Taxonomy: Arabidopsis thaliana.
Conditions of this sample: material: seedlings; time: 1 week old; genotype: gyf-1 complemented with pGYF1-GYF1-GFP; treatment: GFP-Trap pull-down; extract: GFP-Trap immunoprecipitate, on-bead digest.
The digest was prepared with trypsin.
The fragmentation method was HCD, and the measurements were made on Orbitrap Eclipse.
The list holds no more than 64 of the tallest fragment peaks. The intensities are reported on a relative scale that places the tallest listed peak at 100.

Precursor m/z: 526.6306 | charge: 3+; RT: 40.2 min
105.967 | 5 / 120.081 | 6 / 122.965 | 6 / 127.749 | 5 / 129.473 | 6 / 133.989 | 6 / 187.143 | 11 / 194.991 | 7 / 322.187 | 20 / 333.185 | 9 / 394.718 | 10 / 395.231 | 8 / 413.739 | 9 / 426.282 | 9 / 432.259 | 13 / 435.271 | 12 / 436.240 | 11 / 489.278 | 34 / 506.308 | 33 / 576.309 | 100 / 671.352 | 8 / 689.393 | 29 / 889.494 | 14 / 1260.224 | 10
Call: AIHLAPNATISGVASR (prob. 99%)
Formula: C68H116N22O21; Calculated monoisotopic mass: 1576.8685 Da; Mass error: +0.9 ppm; Explained intensity: 72%; Bonds covered: 8 of 15; Protein match: Uncharacterized oxidoreductase At4g09670 (At4g09670, Q9SZ83); Observed mass: 1576.870 Da; Order taken from the database: A1-H3, P6-T9, A14-R16
Peak assignments:
322.187,b3
333.185,y3
432.259,y4
435.271,b4
436.240,b9-H2O++
489.278,y5
506.308,b5
576.309,y6
689.393,y7
889.494,b9